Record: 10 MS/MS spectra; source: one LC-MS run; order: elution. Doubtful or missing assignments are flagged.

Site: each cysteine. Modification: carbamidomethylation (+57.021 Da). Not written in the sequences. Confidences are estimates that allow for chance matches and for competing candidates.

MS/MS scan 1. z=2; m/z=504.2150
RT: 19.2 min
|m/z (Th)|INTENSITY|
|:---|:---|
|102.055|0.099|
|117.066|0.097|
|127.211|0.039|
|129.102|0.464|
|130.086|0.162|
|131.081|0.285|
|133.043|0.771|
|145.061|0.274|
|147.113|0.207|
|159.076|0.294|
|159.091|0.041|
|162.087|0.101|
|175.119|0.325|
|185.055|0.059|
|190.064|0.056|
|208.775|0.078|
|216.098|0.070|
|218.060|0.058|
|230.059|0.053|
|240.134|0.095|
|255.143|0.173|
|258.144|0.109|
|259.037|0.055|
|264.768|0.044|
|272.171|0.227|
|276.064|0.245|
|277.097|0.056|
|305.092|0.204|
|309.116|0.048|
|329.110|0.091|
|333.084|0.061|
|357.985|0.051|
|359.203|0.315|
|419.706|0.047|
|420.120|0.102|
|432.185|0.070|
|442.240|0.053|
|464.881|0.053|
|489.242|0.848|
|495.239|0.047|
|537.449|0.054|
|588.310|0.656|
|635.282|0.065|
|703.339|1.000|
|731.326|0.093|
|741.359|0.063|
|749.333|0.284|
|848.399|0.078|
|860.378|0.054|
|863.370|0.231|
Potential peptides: no confident match

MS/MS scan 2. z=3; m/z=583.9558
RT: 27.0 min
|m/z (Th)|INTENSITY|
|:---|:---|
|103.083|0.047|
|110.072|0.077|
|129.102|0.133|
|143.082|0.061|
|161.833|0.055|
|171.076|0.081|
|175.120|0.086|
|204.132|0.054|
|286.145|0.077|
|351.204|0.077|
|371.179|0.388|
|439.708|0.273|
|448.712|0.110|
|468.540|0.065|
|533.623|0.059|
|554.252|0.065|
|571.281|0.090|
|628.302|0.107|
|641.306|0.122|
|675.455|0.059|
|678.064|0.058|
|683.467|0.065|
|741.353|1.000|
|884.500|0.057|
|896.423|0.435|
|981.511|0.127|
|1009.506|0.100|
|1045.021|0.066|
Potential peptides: {"GARGEP[Oxidation]GPTGLP[Oxidation]GPP[Oxidation]GER": "long shot"}
Assigned peaks:
int P[Oxidation]G-CO	143.082
int P[Oxidation]G	171.076
y1	175.120
y5^2+	286.145
y7^2+	371.179
b10-H2O^2+	439.708
b10^2+	448.712
y5-NH3	554.252
y5	571.281
y6	628.302
b7	641.306
y7	741.353
b10	896.423
a11	981.511
b11	1009.506

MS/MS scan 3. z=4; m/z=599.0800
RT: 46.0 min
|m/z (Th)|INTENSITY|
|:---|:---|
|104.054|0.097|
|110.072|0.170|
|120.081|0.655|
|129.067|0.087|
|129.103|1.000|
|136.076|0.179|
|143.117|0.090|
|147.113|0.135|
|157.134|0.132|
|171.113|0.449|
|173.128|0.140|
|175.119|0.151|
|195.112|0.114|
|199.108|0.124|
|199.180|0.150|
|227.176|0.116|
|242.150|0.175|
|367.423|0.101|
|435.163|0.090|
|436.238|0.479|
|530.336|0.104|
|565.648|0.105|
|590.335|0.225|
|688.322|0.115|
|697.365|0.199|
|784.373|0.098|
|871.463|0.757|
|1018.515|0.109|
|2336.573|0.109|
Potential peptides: {"TPPKAAMPPQIIQFPEDQKVR as its M+2 isotope": "very likely"}
Assigned peaks:
imm. M	104.054
imm. F	120.081
a2	171.113
y1	175.119
int PP	195.112
b2	199.108
int II-CO	199.180
int II	227.176
int QI	242.150
y7^2+	436.238
y4	530.336
y14^3+	565.648
b7	697.365
y7	871.463
y8	1018.515

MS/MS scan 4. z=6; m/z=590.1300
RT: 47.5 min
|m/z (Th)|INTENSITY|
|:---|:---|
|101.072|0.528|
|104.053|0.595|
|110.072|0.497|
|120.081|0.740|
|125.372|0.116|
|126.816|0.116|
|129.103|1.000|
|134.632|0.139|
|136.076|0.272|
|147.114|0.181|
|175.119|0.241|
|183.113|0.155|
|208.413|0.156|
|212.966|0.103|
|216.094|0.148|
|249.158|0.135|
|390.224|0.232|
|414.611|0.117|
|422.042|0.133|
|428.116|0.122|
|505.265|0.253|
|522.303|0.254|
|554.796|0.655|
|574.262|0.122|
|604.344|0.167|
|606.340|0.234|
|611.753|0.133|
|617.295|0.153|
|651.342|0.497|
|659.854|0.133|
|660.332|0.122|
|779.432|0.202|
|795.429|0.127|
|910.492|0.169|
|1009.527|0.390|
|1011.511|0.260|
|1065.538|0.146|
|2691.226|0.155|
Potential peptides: {"MPSHQGAEQQQQQHHVFISQVVTEKEFLSR as its M+2 isotope": "toss-up"}
Assigned peaks:
imm. Q	101.072
imm. M	104.053
imm. H	110.072
imm. F	120.081
y1	175.119
y6^2+	390.224
y8^2+	505.265
y4	522.303
y9^2+	554.796
y10^2+	604.344
y5	651.342
y11-NH3^2+	659.854
y6	779.432
y8	1009.527

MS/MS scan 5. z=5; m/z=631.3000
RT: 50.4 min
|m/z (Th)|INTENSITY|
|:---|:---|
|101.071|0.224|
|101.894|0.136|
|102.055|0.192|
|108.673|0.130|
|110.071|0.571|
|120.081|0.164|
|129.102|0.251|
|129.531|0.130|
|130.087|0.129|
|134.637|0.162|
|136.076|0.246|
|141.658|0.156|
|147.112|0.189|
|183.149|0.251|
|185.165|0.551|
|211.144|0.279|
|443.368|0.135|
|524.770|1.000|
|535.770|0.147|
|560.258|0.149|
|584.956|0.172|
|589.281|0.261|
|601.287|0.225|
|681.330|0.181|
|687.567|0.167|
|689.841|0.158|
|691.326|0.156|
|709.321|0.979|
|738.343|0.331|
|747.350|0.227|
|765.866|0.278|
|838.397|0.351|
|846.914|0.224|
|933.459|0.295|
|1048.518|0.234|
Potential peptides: {"EQHQTEIRDLQDQLSEMHDELDSAKR as its M+1 isotope": "very likely"}
Assigned peaks:
imm. Q	101.071
a1	102.055
imm. H	110.071
y9^2+	535.770
b9-H2O^2+	560.258
y10^2+	601.287
b11-NH3^2+	681.330
b11^2+	689.841
y12^2+	709.321
b12-H2O^2+	738.343
b12^2+	747.350
y13^2+	765.866
y8	933.459

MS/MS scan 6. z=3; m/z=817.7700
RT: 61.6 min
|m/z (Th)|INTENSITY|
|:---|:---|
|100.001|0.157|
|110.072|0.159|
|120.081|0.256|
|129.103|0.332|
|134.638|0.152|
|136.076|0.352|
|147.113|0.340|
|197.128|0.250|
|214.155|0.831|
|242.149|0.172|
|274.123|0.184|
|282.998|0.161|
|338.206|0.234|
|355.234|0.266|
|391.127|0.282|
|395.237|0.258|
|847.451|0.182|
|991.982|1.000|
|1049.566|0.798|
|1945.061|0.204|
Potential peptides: {"QLLLCETLTETVYGDRGQLIK as its M+1 isotope": "very likely"}
Assigned peaks:
y1-H2O	129.103
imm. Y	136.076
y1	147.113
a2	214.155
b2	242.149
b3-NH3	338.206
b3	355.234
int CET	391.127
y15^2+	847.451
y17^2+	991.982
y9	1049.566

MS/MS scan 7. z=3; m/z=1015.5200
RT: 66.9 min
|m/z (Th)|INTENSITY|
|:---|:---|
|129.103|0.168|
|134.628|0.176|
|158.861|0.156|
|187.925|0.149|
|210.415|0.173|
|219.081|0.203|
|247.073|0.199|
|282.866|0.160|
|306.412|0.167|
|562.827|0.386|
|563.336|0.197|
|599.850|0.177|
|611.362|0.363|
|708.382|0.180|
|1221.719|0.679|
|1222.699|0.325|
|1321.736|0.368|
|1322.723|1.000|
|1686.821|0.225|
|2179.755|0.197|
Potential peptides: {"DMSPLSETEM[Oxidation]ALGKDVTPPPETEVVLIK as its M+2 isotope": "toss-up", "DMSP[Oxidation]LSETEMALGKDVTPPPETEVVLIK as its M+2 isotope": "long shot"}
The site of the modification is ambiguous.
Assigned peaks (top candidate):
y1-H2O	129.103
a2	219.081
b2	247.073
y10^2+	562.827
y11^2+	611.362
y11	1221.719

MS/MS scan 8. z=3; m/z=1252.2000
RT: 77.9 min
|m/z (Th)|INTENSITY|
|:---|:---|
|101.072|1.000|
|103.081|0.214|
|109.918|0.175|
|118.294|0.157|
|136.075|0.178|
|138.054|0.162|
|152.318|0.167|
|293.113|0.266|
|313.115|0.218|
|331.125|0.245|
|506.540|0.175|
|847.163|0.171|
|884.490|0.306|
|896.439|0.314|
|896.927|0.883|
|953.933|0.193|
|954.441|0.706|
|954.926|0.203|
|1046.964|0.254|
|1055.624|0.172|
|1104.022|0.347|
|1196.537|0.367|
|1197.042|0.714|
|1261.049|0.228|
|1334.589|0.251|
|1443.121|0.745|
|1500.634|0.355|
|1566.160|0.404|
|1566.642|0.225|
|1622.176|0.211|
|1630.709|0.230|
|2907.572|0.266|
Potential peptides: {"DSQYEMDSEFEGELADDLAGFYRSEYMEGNVR as its M+2 isotope": "toss-up", "DSQYEMDSEFEGELADDLAGFYRSEYMEGN[Deamidated]VR as its M+1 isotope": "long shot"}
The extra dalton could be deamidation or an isotope peak.
Assigned peaks (top candidate):
imm. Q	101.072
imm. Y	136.075
b3-H2O	313.115
b3	331.125
y16^2+	953.933
y16^2+ M+1	954.441
y18^2+	1046.964
y21^2+	1196.537
y21^2+ M+1	1197.042
y22^2+	1261.049
y23^2+	1334.589

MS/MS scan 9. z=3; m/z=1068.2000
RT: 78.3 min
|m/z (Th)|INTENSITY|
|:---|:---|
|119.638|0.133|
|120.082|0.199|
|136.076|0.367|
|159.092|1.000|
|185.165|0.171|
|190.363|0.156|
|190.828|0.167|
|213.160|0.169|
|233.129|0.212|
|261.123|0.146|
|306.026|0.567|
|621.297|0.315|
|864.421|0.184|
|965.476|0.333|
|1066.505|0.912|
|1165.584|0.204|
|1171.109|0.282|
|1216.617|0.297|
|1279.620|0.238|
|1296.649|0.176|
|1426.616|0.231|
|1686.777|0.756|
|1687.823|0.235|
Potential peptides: {"VFQDKQIEDLWLPYFNVTTDITASAMR as its M+1 isotope": "toss-up"}
Assigned peaks:
imm. F	120.082
imm. Y	136.076
imm. W	159.092
int PY-CO	233.129
int PY	261.123
int PYFNV	621.297
y8	864.421
y9	965.476
y10	1066.505
y11	1165.584
b10	1216.617
y12	1279.620

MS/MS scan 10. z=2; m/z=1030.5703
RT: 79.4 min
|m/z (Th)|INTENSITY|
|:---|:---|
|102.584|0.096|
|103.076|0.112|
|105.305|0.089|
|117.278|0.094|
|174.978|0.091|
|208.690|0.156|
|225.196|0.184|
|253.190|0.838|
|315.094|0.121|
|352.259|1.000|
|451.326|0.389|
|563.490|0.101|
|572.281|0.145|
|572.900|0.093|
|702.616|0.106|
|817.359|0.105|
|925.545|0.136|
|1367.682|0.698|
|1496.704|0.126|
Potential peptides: {"[Delta:H(2)C(2)]-ILVVIEPLLIDEDYYAR": "toss-up"}
Assigned peaks:
a2	225.196
b2	253.190
b3	352.259
b4	451.326
y4	572.281
y11	1367.682

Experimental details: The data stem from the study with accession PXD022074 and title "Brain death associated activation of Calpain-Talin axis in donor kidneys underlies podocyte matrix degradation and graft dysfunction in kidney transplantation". Sample species: Homo sapiens. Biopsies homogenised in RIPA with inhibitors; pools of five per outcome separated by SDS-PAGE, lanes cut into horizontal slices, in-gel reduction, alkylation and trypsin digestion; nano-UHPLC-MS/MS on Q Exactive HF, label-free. The enzyme used for digestion was trypsin. Recorded on Q Exactive HF.